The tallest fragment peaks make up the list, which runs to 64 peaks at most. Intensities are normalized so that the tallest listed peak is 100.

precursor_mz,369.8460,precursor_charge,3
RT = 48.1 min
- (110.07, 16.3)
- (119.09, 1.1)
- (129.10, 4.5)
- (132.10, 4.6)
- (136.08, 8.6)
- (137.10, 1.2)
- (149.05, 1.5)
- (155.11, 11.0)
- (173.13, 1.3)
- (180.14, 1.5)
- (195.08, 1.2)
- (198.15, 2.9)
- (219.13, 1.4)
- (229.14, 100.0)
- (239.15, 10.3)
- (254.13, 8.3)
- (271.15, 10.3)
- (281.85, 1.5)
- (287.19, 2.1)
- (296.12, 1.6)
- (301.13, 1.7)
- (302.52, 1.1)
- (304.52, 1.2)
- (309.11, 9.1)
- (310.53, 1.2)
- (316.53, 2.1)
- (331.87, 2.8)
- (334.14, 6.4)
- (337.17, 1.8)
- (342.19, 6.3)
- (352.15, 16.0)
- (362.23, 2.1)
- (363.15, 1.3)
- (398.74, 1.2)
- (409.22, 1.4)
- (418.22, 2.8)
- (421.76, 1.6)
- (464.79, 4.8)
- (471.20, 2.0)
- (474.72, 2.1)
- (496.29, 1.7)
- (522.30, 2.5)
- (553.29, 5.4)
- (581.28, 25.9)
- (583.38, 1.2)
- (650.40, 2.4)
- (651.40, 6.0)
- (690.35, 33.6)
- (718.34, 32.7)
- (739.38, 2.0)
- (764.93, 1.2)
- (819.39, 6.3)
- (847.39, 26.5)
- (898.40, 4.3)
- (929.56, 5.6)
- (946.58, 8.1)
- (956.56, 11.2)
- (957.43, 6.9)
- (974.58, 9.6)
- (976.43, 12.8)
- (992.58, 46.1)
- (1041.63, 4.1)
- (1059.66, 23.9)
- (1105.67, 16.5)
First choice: NRFYHEEL (0.99)
Precursor mass error: +1.5 ppm | Protein: Splicing factor C9orf78 (C9orf78, Q9NZ63) | Protein's organism: Homo sapiens | Observed mass: 1106.516 Da
Fragment ions: 132.10 = y1; 271.15 = b2; 418.22 = b3; 581.28 = b4; 718.34 = b5; 847.39 = b6; 976.43 = b7; 254.13 = b2-NH3; 553.29 = a4; 690.35 = a5; 819.39 = a6; 110.07 = imm H; 136.08 = imm Y

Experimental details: Species: Homo sapiens. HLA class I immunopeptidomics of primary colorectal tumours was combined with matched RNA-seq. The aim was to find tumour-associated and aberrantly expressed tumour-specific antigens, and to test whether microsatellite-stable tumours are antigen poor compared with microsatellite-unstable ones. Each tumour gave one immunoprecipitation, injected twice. Experimental condition: material: primary tumor tissue (colon); clinical group: colorectal adenocarcinoma; extract: HLA class I peptides (W6/32 immunoprecipitation). The peptides went into the measurement without being digested by a protease. Instrument for these spectra: Orbitrap Ascend.